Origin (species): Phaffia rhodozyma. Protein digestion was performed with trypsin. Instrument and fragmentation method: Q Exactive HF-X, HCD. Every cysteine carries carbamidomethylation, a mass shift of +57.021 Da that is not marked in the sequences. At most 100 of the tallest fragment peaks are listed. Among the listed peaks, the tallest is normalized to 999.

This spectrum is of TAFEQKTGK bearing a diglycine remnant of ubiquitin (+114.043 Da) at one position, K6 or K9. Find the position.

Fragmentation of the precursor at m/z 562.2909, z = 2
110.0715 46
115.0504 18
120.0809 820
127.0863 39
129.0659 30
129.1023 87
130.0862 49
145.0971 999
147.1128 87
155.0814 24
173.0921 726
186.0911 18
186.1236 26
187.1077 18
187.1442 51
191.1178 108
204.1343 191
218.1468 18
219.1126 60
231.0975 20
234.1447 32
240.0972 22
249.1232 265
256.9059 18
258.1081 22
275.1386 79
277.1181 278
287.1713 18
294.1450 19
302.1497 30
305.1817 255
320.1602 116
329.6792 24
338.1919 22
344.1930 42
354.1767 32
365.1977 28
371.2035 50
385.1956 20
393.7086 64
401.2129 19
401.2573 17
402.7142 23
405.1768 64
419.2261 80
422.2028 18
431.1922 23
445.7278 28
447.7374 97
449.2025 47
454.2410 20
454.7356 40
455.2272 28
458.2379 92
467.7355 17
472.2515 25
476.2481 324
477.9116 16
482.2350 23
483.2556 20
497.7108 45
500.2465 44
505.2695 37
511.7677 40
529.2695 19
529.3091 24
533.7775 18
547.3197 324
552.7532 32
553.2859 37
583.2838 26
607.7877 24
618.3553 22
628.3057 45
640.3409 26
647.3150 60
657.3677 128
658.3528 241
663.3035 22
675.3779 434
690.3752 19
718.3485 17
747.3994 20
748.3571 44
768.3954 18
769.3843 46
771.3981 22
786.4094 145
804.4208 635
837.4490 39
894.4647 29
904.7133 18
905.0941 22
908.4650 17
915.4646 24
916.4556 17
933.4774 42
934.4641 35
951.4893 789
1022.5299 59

The position is K6, as in TAFEQK[GG]TGK. Modification at K6 explains y1 at 147.1128, y2 at 204.1343 and y3 at 305.1817; modification at K9 does not.

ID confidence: secure, 99%
Ion assignments: 147.1128 [y1 +K] | 204.1343 [y2 +G] | 305.1817 [y3 +T] | 547.3197 [y4 +K[GG]] | 675.3779 [y5 +Q] | 338.1919 [y5++] | 804.4208 [y6 +E] | 402.7142 [y6++] | 951.4893 [y7 +F] | 476.2481 [y7++] | 1022.5299 [y8 +A] | 511.7677 [y8++] | 173.0921 [b2 +TA] | 320.1602 [b3 +F] | 449.2025 [b4 +E] | 129.1023 [y1-H2O] | 130.0862 [y1-NH3] | 186.1236 [y2-H2O] | 187.1077 [y2-NH3] | 287.1713 [y3-H2O] | 529.3091 [y4-H2O] | 657.3677 [y5-H2O] | 658.3528 [y5-NH3] | 329.6792 [y5-NH3++] | 786.4094 [y6-H2O] | 393.7086 [y6-H2O++] | 933.4774 [y7-H2O] | 934.4641 [y7-NH3] | 467.7355 [y7-NH3++] | 155.0814 [b2-H2O] | 302.1497 [b3-H2O] | 431.1922 [b4-H2O] | 145.0971 [a2] | 553.2859 [parent-H2O++] | 191.1178 [AF-CO internal] | 219.1126 [AF internal] | 240.0972 [EQ-H2O internal] | 249.1232 [FE-CO internal] | 258.1081 [EQ internal] | 277.1181 [FE internal] | 344.1930 [K[GG]T internal] | 371.2035 [QK[GG] internal] | 401.2129 [K[GG]TG internal] | 405.1768 [FEQ internal] | 454.2410 [QK[GG]T-H2O internal] | 472.2515 [QK[GG]T internal] | 482.2350 [EQK[GG]-H2O internal] | 500.2465 [EQK[GG] internal] | 529.2695 [QK[GG]TG internal] | 647.3150 [FEQK[GG] internal] | 120.0809 [imm(F)]